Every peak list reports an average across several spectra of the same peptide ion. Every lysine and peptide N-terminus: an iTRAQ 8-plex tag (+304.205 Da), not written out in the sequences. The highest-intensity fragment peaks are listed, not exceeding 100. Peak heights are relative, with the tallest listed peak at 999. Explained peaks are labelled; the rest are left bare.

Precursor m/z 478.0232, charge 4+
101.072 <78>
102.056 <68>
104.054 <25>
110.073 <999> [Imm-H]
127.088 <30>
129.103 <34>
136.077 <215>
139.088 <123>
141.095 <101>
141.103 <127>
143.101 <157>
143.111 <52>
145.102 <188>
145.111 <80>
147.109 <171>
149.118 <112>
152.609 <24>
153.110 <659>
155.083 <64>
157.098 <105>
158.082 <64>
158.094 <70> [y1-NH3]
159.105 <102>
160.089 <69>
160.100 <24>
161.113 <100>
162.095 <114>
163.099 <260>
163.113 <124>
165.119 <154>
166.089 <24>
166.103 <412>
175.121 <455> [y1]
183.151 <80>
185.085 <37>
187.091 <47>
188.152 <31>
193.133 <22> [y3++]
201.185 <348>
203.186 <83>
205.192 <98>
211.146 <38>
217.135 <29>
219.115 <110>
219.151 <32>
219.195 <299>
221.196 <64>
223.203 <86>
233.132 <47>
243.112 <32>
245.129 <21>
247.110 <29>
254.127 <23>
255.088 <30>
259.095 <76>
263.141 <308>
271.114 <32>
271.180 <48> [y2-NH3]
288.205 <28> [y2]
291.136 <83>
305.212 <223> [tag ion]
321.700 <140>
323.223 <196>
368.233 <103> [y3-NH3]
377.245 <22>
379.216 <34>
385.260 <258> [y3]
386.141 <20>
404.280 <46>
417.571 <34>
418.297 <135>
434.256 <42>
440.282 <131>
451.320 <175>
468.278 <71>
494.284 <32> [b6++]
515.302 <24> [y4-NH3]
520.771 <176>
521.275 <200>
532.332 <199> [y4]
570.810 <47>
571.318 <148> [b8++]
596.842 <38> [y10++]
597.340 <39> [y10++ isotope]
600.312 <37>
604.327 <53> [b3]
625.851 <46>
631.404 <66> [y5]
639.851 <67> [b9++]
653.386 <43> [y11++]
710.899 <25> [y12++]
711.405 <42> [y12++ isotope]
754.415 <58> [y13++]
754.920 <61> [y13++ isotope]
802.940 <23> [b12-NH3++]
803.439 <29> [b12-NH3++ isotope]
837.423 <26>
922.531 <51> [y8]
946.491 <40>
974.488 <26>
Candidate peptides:
1) PSDLNRPGHVFPLR	near certain
Mods: only the fixed ones | Chemical formula: C79[13C]7H137N26[15N]O22 | Theoretical neutral mass: 1908.0637 Da | Bond coverage: 11 of 13 | Species: Escherichia coli

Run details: Species: Escherichia coli. Fragmentation was carried out by HCD.